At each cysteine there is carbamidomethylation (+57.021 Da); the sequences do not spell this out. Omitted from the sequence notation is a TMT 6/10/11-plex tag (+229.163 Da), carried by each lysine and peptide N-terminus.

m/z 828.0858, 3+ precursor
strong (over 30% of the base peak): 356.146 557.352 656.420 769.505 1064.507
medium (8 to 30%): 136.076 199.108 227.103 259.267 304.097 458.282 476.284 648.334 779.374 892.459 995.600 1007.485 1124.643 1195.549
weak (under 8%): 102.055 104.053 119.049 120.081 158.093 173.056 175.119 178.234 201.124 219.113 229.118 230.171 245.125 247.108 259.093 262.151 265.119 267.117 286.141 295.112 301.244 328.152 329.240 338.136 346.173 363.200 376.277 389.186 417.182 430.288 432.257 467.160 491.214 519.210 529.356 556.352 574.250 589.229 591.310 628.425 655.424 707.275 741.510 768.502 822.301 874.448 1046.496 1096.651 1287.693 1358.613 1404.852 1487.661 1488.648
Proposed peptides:
- VEVVIPEEYMGDIMGDITSR	99%
Chemical formula: C105[13C]4H177N24[15N]O36S2 | Bond coverage: 18 of 19 | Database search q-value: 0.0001 | Observed mass: 2481.236 Da | Residues the ladder does not order: P6-E7
Peak annotations: Imm-E = 102.055, Imm-M = 104.053, Imm-Y = 136.076, y1-17 = 158.093, int. GD = 173.056, y1 = 175.119, int. PE-28 = 199.108, int. EV-28 = 201.124, int. PE = 227.103, int. EV = 229.118, cleaved tag = 230.171, y2-17 = 245.125, int. EE = 259.093, y2 = 262.151, int. YM-28 = 267.117, int. GDI = 286.141, int. YM = 295.112, a1 = 301.244, int. MGD = 304.097, b1 = 329.240, int. PEE-18 = 338.136, y3-17 = 346.173, int. PEE = 356.146, y3 = 363.200, int. MGDI = 417.182, a2 = 430.288, b2 = 458.282, int. YMGD = 467.160, y4 = 476.284, int. PEEY = 519.210, a3 = 529.356, b3 = 557.352, y5 = 591.310, a4 = 628.425, y6 = 648.334, b4 = 656.420, int. PEEYMG = 707.275, a5 = 741.510, b5 = 769.505, y7 = 779.374, y8-18 = 874.448, y8 = 892.459, b7 = 995.600, y9 = 1007.485, y10-18 = 1046.496, y10 = 1064.507, a8 = 1096.651, b8 = 1124.643, y11 = 1195.549, y12 = 1358.613, y13 = 1487.661

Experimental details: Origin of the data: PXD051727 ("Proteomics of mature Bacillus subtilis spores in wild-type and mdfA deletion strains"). The sample was prepared from Bacillus subtilis PY79. Recorded for this sample: strain: PY79; material: mature spores; extract: high pH reversed-phase peptide fraction; fraction: 3. Peptides were generated by digestion with trypsin. Instrument = Orbitrap Fusion.